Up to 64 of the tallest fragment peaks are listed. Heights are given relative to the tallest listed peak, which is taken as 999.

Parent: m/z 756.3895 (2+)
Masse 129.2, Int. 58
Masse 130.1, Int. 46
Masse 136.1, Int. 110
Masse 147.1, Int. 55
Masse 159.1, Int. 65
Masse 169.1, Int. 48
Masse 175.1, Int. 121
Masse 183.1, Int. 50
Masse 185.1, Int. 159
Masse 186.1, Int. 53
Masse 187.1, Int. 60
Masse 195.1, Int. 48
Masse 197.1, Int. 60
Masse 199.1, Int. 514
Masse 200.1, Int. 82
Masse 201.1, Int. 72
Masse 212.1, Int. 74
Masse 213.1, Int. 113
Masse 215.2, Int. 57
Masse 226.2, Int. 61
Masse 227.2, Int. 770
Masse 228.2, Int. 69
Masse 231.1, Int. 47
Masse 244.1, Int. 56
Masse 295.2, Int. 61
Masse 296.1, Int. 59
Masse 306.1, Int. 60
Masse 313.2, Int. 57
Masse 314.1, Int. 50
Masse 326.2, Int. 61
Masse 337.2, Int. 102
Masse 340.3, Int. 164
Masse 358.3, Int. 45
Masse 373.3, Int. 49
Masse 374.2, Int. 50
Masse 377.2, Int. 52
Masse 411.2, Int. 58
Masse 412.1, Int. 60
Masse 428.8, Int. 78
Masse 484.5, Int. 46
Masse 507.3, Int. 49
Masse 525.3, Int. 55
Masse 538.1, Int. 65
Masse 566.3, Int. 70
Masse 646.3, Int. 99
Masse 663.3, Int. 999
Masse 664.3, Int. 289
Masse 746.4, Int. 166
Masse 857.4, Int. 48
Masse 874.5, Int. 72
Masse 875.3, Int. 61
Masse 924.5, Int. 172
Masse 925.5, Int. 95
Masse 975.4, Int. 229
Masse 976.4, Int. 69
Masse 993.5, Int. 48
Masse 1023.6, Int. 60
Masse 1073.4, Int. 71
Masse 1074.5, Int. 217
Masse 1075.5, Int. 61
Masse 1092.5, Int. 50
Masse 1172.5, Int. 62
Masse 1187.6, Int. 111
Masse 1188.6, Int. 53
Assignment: ILIVTQT(+79.97)PPYMR (probable); ILIVT(+79.97)QTPPYMR (unlikely)
Mods: phosphorylation on T7
Chemical formula: C66H111N16O20PS
Monoisotopic mass: 1510.7619 Da
Matched intensity: 60%
Protein: La-related protein 1 (Larp1, Q6ZQ58)
Residues: 620-631
Species: Mus musculus
Measured neutral mass: 1510.764 Da
Stretches of unproven order: T5-T7, P9-Y10
Labelled peaks, assuming the first:
| m/z | ion |
|---|---|
| 136.1 | immonium Y |
| 175.1 | y1 |
| 199.1 | a2 |
| 227.2 | b2 |
| 306.1 | y2 |
| 340.3 | b3 |
| 411.2 | a4 |
| 566.3 | y4 |
| 646.3 | y5-NH3 |
| 663.3 | y5 |
| 664.3 | y5 iso1 |
| 746.4 | y6-H3PO4 |
| 874.5 | y7-H3PO4 |
| 975.4 | y8-H3PO4 |
| 976.4 | y8-H3PO4 iso1 |
| 1073.4 | y8 |
| 1074.5 | y9-H3PO4 |
| 1075.5 | y9-H3PO4 iso1 |
| 1172.5 | y9 |
| 1187.6 | y10-H3PO4 |

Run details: Taxon: Mus musculus. Acquisition instrument: Orbitrap Fusion Lumos. Fragment tolerance: 0.5 m/z.